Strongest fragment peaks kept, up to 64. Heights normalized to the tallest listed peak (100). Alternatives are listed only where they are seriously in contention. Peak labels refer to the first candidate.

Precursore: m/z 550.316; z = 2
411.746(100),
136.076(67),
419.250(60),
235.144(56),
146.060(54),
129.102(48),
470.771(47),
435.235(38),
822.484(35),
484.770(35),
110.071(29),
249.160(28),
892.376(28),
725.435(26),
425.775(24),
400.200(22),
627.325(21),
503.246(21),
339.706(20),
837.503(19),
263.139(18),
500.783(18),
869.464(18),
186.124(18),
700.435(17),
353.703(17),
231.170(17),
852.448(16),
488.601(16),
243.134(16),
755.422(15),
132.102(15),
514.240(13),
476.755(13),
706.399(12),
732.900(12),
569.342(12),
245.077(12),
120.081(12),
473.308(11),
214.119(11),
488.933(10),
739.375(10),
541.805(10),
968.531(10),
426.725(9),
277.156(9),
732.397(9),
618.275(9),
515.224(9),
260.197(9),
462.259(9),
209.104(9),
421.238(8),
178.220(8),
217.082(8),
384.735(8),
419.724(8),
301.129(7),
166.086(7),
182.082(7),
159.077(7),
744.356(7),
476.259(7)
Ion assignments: {"y1": 132.102, "y2": 231.170, "y4": 473.308, "y6": 700.435, "y7++": 419.250, "y8++": 500.783, "b2": 263.139, "b3": 400.200, "b4": 514.240, "b5": 627.325, "b6": 755.422, "b7": 869.464, "b7++": 435.235, "b8": 968.531, "b8++": 484.770, "b7-NH3++": 426.725, "b8-NH3++": 476.259, "a2": 235.144, "precursor-NH3++": 541.805, "NV-CO internal": 186.124, "NV internal": 214.119, "YH internal": 301.129, "H immonium": 110.071, "Y immonium": 136.076}
Best hit: VYHNLKNVI
Reliability: 0.99
Modifications: none
Chemical formula: C51H82N14O13
Intensity explained: 42%
Bonds covered: 8 of 8
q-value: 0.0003
Protein match: Alpha-enolase (ENO1, P06733)
Position in protein: 188-196
Species: Homo sapiens
Observed mass: 1098.617 Da

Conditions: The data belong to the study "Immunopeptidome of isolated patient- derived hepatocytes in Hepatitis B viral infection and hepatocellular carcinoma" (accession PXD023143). The origin of the sample is Homo sapiens. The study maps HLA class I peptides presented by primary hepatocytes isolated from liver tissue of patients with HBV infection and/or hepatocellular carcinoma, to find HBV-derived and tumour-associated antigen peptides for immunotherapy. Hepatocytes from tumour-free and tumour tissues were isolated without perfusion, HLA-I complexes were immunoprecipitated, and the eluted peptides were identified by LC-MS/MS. The sample: extract: HLA-I bound peptides (immunoprecipitation). There was no protease digestion in this experiment. Instrument: Orbitrap Fusion Lumos; fragmentation: HCD.